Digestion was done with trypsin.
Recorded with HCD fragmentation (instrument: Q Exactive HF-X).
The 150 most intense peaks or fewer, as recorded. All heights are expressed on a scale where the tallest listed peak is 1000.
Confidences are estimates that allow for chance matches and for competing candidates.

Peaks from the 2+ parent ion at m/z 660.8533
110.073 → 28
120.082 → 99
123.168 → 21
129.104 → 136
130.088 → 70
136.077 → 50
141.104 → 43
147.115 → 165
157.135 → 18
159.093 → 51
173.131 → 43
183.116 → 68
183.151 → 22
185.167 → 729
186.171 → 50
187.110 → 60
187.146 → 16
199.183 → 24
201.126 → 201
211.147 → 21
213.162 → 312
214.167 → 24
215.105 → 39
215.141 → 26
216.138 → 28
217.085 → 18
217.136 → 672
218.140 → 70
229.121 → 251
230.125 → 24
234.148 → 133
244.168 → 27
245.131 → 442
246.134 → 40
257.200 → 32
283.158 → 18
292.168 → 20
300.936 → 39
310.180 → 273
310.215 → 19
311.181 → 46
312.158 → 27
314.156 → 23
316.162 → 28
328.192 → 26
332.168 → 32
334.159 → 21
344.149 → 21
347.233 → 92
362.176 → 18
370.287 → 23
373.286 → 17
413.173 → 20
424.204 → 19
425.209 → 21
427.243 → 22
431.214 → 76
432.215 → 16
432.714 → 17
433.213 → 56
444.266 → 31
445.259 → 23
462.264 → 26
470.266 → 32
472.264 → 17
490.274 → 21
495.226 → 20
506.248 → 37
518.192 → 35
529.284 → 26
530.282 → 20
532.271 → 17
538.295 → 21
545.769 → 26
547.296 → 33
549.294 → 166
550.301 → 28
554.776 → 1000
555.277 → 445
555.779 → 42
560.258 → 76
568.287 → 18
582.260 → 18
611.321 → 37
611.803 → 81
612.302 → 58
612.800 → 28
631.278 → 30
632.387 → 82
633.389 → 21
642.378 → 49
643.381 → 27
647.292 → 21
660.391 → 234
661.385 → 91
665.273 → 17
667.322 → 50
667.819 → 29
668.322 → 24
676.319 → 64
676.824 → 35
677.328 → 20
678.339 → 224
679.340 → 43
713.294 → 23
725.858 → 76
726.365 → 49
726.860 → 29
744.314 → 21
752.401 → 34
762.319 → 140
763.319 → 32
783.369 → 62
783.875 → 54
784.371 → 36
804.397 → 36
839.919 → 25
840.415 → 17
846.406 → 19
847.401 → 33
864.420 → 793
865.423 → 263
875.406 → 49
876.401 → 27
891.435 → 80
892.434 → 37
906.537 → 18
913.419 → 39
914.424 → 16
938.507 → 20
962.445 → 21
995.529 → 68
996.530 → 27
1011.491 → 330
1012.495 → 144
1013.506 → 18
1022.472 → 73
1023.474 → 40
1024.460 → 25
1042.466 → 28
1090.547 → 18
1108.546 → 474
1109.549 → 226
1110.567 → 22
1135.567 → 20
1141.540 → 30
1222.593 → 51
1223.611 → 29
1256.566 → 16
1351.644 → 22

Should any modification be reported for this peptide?
Negative.

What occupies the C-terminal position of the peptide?
K (lysine).

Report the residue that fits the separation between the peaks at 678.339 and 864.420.
The interval measures 186.081 and matches tryptophan (W), residue mass 186.079.

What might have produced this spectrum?
- VLPFWESDISK (99%)

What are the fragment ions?
554.776 y9++, 864.420 y7+, 185.167 a2+, 217.136 internal-PF-CO, 1108.546 y9+, 555.277 y9++ 13C, 245.131 internal-PF, 1011.491 y8+, 213.162 b2+, 865.423 y7+ 13C, 229.121 internal-DI, 1109.549 y9+ 13C, 678.339 y6+, 201.126 internal-IS, 549.294 y5+, 147.115 y1+, 1012.495 y8+ 13C, 762.319 internal-PFWESD, 129.104 y1-H2O+, 234.148 y2+, 120.082 immonium F, 347.233 y3+, 431.214 internal-PFW, 560.258 internal-PFWE, 130.088 y1-NH3+, 218.140 internal-PF-CO 13C, 183.116 internal-IS-H2O, 159.093 immonium W, 186.171 a2+ 13C, 679.340 y6+ 13C, 173.131 internal-IS-CO, 555.779 y9++ 13C2, 246.134 internal-PF 13C, 611.321 y10++, 506.248 y8++, 518.192 internal-WESD, 847.401 y7-NH3+, 763.319 internal-PFWESD 13C, 550.301 y5+ 13C, 216.138 y2-H2O+, 545.769 y9-H2O++, 462.264 y4+, 214.167 b2+ 13C, 230.125 internal-DI 13C, 183.151 internal-LP-CO, 211.147 internal-LP, 647.292 internal-PFWES, 334.159 internal-FW, 310.215 b3+, 424.204 y7-NH3++, 846.406 y7-H2O+, 217.085 internal-ES, 1013.506 y8+ 13C2, 432.714 y7++, 532.271 y5-NH3+, 432.215 internal-PFW 13C

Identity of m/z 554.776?
It is y9++ at m/z 554.776: the last 9 residues (PFWESDISK), charge 2+.

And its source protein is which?
2,3-bisphosphoglycerate-dependent phosphoglycerate mutase (gpmA, A0AB35G0W1, Leuconostoc gelidum), residues 166 to 176 (shared; other genes: 1).